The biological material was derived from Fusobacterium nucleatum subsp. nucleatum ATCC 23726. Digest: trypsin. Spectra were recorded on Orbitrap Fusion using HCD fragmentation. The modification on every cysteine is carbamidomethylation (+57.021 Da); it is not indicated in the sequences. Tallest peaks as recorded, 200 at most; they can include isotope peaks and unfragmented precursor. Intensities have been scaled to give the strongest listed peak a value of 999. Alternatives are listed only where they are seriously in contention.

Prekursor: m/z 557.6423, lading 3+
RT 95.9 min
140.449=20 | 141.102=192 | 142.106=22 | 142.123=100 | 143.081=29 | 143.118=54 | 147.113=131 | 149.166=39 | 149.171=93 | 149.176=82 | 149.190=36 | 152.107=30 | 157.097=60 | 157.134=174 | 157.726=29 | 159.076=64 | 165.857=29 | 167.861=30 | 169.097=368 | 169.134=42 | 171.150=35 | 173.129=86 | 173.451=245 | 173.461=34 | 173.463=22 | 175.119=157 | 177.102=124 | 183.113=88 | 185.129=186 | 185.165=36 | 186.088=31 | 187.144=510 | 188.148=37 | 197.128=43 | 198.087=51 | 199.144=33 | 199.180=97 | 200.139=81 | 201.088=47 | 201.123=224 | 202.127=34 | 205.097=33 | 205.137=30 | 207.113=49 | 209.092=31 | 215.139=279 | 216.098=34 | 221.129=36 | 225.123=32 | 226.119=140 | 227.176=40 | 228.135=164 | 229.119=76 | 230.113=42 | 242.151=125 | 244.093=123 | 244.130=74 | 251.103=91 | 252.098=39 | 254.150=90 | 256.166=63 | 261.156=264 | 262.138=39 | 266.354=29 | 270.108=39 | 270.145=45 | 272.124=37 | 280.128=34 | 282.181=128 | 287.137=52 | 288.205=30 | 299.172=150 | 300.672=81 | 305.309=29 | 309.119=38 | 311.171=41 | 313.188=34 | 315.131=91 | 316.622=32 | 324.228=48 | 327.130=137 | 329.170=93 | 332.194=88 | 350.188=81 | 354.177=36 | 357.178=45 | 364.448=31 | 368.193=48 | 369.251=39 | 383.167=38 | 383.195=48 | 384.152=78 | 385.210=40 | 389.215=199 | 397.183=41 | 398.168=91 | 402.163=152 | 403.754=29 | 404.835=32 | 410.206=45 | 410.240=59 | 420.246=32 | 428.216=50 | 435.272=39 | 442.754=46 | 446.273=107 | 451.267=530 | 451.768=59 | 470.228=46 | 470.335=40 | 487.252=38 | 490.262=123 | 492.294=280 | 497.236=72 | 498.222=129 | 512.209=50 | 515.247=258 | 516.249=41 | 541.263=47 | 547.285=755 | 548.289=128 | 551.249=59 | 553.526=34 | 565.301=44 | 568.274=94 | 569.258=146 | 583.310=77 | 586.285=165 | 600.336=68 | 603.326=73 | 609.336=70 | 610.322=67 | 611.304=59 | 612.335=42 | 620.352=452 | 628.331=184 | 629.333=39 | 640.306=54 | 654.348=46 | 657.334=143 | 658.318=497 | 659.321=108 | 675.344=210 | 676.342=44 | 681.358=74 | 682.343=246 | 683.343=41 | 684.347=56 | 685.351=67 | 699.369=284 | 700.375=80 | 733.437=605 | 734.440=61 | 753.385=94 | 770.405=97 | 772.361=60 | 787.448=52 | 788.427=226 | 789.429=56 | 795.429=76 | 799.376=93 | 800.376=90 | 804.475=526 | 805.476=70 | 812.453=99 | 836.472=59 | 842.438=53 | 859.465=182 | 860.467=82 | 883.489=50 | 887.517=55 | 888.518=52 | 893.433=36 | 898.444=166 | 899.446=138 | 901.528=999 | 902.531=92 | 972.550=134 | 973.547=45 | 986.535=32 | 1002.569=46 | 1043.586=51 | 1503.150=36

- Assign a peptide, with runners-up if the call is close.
  ISAENIALALQGTGANK
Reliability: firm, 99%

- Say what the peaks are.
  147.113 is y1 | 261.156 is y2 | 332.194 is y3 | 389.215 is y4 | 490.262 is y5 | 547.285 is y6 | 675.344 is y7 | 788.427 is y8 | 859.465 is y9 | 972.550 is y10 | 1043.586 is y11 | 201.123 is b2 | 515.247 is b5 | 628.331 is b6 | 699.369 is b7 | 812.453 is b8 | 883.489 is b9 | 244.130 is y2-17 | 657.334 is y7-18 | 658.318 is y7-17 | 329.170 is y7-18(2+) | 842.438 is y9-17 | 183.113 is b2-18 | 254.150 is b3-18 | 383.195 is b4-18 | 497.236 is b5-18 | 498.222 is b5-17 | 610.322 is b6-18 | 611.304 is b6-17 | 681.358 is b7-18 | 682.343 is b7-17 | 795.429 is b8-17 | 173.129 is a2 | 487.252 is a5 | 600.336 is a6 | 198.087 is int. GTG-18 | 216.098 is int. GTG | 230.113 is int. TGA | 256.166 is int. ALA | 287.137 is int. QGT | 299.172 is int. NIA | 313.188 is int. ALQ | 315.131 is int. AEN | 357.178 is int. ENI | 369.251 is int. IALA | 402.163 is int. SAEN | 428.216 is int. AENI | 202.127 is b2 13C | 516.249 is b5 13C | 548.289 is y6 13C | 629.333 is b6 13C | 659.321 is y7-17 13C | 676.342 is y7 13C | 683.343 is b7-17 13C | 700.375 is b7 13C | 789.429 is y8 13C | 860.467 is y9 13C | 973.547 is y10 13C